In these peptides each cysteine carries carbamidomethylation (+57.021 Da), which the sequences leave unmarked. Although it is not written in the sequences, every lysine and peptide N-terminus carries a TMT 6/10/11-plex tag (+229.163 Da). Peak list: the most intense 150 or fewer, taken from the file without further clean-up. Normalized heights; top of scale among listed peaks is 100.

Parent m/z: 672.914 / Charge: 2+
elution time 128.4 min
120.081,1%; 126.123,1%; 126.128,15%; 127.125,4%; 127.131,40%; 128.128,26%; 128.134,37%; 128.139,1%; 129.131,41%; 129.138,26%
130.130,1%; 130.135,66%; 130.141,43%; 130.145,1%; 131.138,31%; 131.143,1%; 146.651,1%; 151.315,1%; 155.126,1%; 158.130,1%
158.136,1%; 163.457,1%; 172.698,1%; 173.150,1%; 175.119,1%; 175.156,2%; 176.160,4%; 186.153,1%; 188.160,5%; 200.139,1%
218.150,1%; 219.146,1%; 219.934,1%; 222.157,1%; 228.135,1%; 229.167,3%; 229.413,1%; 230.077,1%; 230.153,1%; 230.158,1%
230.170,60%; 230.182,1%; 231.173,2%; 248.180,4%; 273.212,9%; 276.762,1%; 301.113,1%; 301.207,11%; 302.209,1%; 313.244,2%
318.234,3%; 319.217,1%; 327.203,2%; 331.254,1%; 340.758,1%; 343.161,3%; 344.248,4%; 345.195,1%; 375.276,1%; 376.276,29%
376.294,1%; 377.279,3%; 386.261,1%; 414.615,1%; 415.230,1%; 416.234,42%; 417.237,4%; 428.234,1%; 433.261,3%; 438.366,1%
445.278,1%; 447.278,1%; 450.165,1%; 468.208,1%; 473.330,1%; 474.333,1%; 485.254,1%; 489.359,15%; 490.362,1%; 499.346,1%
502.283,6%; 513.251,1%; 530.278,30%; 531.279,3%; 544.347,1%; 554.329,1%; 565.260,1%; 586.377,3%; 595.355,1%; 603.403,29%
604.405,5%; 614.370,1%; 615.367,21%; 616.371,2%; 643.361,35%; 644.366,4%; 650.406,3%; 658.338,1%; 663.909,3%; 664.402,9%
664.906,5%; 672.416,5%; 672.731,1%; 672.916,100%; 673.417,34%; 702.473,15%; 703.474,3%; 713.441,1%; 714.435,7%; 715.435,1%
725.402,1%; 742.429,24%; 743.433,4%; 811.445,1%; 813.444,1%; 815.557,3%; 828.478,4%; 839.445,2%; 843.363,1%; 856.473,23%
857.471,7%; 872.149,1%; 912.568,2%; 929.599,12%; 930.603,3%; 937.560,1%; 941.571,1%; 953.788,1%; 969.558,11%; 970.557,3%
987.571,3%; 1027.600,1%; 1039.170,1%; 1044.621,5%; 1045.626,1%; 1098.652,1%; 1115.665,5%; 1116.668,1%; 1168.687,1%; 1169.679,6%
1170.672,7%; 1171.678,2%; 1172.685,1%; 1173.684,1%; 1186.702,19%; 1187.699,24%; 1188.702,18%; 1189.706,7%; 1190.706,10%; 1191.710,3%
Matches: {"ADNLVNLK": "near certain, 99%"}
Elemental formula: C54[13C]8H107N13[15N]2O17
Theoretical neutral mass: 1343.8178 Da
Matched intensity: 83%
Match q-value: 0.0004
Source protein: Integrin alpha-2 (ITGA2, P17301)
Measured neutral mass: 1343.813 Da
Identified fragments: 126.123 reporter; 126.128 reporter; 127.125 reporter; 127.131 reporter; 128.128 reporter; 128.134 reporter; 128.139 reporter; 129.131 reporter; 129.138 reporter; 130.130 reporter; 130.135 reporter; 130.141 reporter; 130.145 reporter; 131.138 reporter; 131.143 reporter; 200.139 NL-CO internal; 228.135 NL internal; 230.077 DN internal; 230.170 cleaved tag; 231.173 cleaved tag isotope; 273.212 a1; 301.207 b1; 302.209 b1 isotope; 327.203 NLV internal; 343.161 DNL internal; 376.276 y1; 377.279 y1 isotope; 416.234 b2; 417.237 b2 isotope; 489.359 y2; 490.362 y2 isotope; 502.283 a3; 513.251 b3-NH3; 530.278 b3; 531.279 b3 isotope; 586.377 y3-NH3; 603.403 y3; 604.405 y3 isotope; 615.367 a4; 616.371 a4 isotope; 643.361 b4; 644.366 b4 isotope; 663.909 precursor-H2O²⁺; 664.402 precursor-NH3²⁺; 664.906 precursor-NH3²⁺ isotope; 672.916 precursor²⁺; 673.417 precursor²⁺ isotope; 702.473 y4; 703.474 y4 isotope; 714.435 a5; 715.435 a5 isotope; 725.402 b5-NH3; 742.429 b5; 743.433 b5 isotope; 815.557 y5; 828.478 a6; 839.445 b6-NH3; 856.473 b6; 857.471 b6 isotope; 912.568 y6-NH3; 929.599 y6; 930.603 y6 isotope; 969.558 b7; 970.557 b7 isotope; 1027.600 y7-NH3; 1044.621 y7; 1045.626 y7 isotope

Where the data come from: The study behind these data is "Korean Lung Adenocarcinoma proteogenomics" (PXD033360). This sample is of Homo sapiens origin. Recorded for this sample: material: lung tissue; clinical group: never-smoker lung adenocarcinoma without EGFR or ALK alteration; extract: tryptic peptides, high-pH reversed-phase fraction, global proteome; fraction: 6. The protein sample was treated with trypsin for digestion. MS instrument: Q Exactive | fragmentation: HCD.